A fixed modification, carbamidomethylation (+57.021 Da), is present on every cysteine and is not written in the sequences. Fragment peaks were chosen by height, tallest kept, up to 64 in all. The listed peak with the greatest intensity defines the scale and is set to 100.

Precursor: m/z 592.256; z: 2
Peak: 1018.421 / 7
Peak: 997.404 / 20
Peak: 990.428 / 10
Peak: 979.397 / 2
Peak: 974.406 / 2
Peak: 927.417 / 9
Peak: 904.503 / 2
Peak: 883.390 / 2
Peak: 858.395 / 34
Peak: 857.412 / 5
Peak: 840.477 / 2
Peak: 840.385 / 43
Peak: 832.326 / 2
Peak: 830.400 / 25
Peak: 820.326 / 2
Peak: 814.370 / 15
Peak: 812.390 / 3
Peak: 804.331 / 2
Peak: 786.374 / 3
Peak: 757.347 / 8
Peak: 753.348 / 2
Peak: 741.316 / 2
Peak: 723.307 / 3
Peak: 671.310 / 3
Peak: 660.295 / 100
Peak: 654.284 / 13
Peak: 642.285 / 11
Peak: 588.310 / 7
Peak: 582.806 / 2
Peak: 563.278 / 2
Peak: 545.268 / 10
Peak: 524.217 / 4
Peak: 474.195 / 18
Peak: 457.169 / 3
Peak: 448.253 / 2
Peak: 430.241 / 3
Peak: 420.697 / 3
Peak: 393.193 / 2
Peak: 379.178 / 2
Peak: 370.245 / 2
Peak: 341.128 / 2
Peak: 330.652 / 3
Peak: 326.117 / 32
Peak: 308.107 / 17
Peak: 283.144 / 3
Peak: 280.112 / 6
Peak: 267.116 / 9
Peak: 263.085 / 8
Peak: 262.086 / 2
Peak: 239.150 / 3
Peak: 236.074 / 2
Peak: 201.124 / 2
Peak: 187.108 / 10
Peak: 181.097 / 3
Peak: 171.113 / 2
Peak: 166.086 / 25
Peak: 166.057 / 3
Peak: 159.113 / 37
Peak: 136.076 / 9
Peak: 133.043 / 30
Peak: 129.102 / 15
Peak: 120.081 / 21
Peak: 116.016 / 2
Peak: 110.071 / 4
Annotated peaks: 166.086 (y1), 326.117 (y2), 524.217 (y4), 997.404 (y8), 187.108 (b2), 430.241 (b4), 545.268 (b5), 660.295 (b6), 330.652 (b6^2), 757.347 (b7), 379.178 (b7^2), 858.395 (b8), 1018.421 (b9), 308.107 (y2-H2O), 979.397 (y8-H2O), 642.285 (b6-H2O), 840.385 (b8-H2O), 420.697 (b8-H2O^2), 159.113 (a2), 830.400 (a8), 990.428 (a9), 262.086 (internal TC), 474.195 (internal SRDD), 120.081 (imm. F), 133.043 (imm. C(cam))
First choice: SVSRDDPTCF (confidence 99%)
PTMs: only the fixed ones; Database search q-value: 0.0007; Taxon: Caenorhabditis elegans; Precursor neutral mass: 1182.497 Da; Residues the ladder does not order: S1-V2, S3-R4

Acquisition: Sample species: Caenorhabditis elegans. The sample: strain: syp-4::ha(ie29); gfp::cosa-1(meIs8); genotype: HA-tagged SYP-4, GFP-tagged COSA-1; material: meiotic nuclei from germline; time: young adult (48 hours after L1); medium: peptone-enriched nematode growth medium with E. coli OP50; treatment: bait: anti-HA antibody (SYP-4::HA); extract: anti-HA immunoprecipitation, in-gel digestion. Proteolysis was carried out with chymotrypsin.